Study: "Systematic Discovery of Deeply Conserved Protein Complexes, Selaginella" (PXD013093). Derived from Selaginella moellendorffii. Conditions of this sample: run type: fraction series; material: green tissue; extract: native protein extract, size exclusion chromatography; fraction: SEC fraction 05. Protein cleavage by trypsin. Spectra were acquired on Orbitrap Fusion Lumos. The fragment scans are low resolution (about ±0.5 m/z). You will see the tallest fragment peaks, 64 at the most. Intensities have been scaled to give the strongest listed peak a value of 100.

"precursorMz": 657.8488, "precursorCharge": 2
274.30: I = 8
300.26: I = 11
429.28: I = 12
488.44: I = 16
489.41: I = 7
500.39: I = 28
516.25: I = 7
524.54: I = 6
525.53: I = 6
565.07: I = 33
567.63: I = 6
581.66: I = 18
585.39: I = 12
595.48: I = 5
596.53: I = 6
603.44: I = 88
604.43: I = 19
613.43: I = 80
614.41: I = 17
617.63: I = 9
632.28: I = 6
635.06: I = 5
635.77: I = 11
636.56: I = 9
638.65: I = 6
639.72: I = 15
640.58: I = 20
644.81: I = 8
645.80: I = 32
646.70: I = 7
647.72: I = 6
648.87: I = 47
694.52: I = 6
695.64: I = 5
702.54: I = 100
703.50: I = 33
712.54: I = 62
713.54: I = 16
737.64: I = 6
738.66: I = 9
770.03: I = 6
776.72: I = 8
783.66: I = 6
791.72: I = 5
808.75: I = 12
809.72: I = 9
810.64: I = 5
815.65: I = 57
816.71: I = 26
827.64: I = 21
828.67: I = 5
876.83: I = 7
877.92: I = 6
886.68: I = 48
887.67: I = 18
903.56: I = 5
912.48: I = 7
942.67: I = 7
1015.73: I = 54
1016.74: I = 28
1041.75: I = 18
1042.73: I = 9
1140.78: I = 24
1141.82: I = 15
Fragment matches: {"274.30": "y2", "488.44": "y4", "603.44": "y5", "702.54": "y6", "815.65": "y7", "886.68": "y8", "1015.73": "y9", "565.07": "y10²⁺", "300.26": "b3", "429.28": "b4", "500.39": "b5", "613.43": "b6", "712.54": "b7", "827.64": "b8", "942.67": "b9", "1041.75": "b10", "1140.78": "b11", "595.48": "b6-H2O", "694.52": "b7-H2O", "585.39": "y5-H2O or a6", "648.87": "precursor-H2O²⁺", "489.41": "y4 isotope", "604.43": "y5 isotope", "614.41": "b6 isotope", "703.50": "y6 isotope", "713.54": "b7 isotope", "816.71": "y7 isotope", "828.67": "b8 isotope", "887.67": "y8 isotope", "1016.74": "y9 isotope", "1042.73": "b10 isotope", "1141.82": "b11 isotope"}
ID: DAIEALVDDVVR
Confidence: very high
Alternative assignments: nothing close
Chemical formula: C56H95N15O21
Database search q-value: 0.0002
Measured neutral mass: 1313.683 Da
Order not shown by the fragments: D1-A2